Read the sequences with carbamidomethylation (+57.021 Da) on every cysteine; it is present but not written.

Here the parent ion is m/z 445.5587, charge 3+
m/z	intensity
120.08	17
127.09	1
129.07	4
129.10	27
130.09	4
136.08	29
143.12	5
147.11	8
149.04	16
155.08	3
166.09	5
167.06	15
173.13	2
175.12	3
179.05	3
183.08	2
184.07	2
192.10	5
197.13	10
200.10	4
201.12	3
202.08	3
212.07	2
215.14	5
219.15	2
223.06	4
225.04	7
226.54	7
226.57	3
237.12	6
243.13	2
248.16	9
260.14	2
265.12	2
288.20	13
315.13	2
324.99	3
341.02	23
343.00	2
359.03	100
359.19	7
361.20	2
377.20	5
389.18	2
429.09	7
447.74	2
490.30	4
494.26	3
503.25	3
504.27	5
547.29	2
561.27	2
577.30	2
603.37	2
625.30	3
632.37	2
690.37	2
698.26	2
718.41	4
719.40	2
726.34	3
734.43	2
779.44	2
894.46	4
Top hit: NNEMKDLLETK
Confidence: strong, 90%
Modifications: none
Molecular formula: C55H95N15O21S
Calculated monoisotopic mass: 1333.6548 Da
Precursor error: -0.4 ppm
Matched intensity: 15%
Bond coverage: 4 of 10
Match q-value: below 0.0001
Observed mass: 1333.654 Da
Specificity: one end was not made by the enzyme
Labelled peaks: y1-H2O+ (129.10); y1-NH3+ (130.09); y1+ (147.11); b2-NH3+ (212.07); y2+ (248.16); y3-H2O+ (359.19); y3+ (377.20); y5+ (603.37)

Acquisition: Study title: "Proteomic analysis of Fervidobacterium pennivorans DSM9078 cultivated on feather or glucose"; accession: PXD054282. The sample analysed here came from Fervidobacterium pennivorans DSM 9078. Proteolytic enzyme: trypsin. The instrument in this experiment was Orbitrap Exploris 480.